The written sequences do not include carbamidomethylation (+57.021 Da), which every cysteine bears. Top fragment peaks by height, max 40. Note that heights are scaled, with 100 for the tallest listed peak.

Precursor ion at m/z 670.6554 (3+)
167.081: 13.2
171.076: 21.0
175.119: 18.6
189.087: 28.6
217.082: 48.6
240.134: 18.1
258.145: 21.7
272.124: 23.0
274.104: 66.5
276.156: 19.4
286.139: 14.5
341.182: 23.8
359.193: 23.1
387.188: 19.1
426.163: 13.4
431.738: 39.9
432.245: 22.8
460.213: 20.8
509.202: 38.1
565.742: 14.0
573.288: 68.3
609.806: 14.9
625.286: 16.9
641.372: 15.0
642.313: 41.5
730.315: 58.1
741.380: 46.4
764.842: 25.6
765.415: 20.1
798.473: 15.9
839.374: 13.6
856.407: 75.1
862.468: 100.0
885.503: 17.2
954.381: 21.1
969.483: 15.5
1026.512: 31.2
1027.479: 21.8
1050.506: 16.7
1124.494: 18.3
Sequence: RFS(ph)DHAGPSIPPAVSYTK, 60%
Ions assigned: 240.13: internal AVS-18 | 258.15: internal AVS | 426.16: b7^2 | 431.74: y8^2 | 509.20: b9-18^2 | 565.74: b10-18^2 | 625.29: b5-98 | 765.42: y7 | 862.47: y8 | 1050.51: b10-98

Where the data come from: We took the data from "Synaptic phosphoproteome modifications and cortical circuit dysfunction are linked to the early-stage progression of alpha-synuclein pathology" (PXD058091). The sample was prepared from Mus musculus. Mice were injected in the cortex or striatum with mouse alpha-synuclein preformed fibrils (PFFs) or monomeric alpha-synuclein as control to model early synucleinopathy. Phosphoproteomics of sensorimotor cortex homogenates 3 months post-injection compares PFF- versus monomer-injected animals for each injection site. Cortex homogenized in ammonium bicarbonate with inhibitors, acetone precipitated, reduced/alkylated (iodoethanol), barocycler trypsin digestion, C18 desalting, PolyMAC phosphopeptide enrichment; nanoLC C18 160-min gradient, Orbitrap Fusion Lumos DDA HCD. Recorded for this sample: strain: C57; material: sensorimotor cortex homogenate; treatment: monomeric alpha-synuclein (control); time: 3 months post-injection; extract: phosphopeptide enrichment (PolyMAC). enzyme=trypsin. The measurements used Orbitrap Fusion Lumos as the mass spectrometer and HCD for fragmentation.